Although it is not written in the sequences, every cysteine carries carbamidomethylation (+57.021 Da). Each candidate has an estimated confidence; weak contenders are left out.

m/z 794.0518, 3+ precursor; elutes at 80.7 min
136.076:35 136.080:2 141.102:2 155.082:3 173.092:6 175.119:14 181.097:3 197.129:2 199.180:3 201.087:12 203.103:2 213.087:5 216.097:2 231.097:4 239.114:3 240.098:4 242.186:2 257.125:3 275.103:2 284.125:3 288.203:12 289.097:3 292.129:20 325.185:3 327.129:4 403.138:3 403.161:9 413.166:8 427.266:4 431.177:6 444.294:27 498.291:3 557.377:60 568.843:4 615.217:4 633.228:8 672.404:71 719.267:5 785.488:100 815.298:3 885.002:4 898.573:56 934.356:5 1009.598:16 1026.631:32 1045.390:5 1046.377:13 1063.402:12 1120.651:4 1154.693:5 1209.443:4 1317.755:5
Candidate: AETECQNTEYQQLLDIK(+27.99)IR (high)
PTMs: formylation on K17 | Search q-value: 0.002 | Species: Homo sapiens | Order not shown by the fragments: A1-E2, T3-E4, C5-Q6, N7-T8
What each peak is:
- 136.076: imm. Y
- 173.092: a2
- 175.119: y1
- 201.087: b2
- 203.103: internal ET-CO
- 213.087: internal ET-H2O
- 216.097: internal NT
- 231.097: internal ET
- 257.125: internal QQ
- 284.125: b3-H2O
- 288.203: y2
- 289.097: internal CQ
- 292.129: internal YQ
- 403.138: internal CQN
- 413.166: b4-H2O
- 427.266: y3-NH3
- 431.177: b4
- 444.294: y3
- 498.291: internal LDIK(+27.99)
- 557.377: y4
- 568.843: y9-H2O²⁺
- 672.404: y5
- 719.267: b6
- 785.488: y6
- 815.298: b7-H2O
- 898.573: y7
- 934.356: b8
- 1009.598: y8-NH3
- 1026.631: y8
- 1045.390: b9-H2O
- 1046.377: b9-NH3
- 1063.402: b9
- 1154.693: y9
- 1209.443: b10-NH3
- 1317.755: y10

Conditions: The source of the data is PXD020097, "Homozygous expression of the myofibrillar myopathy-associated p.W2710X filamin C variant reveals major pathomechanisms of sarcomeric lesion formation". The sample derives from Mus musculus. Recorded for this sample: material: soleus muscle fiber sarcoplasm, laser-microdissected; extract: tryptic digest. For digestion, trypsin was used. The mass spectrometer was Q Exactive.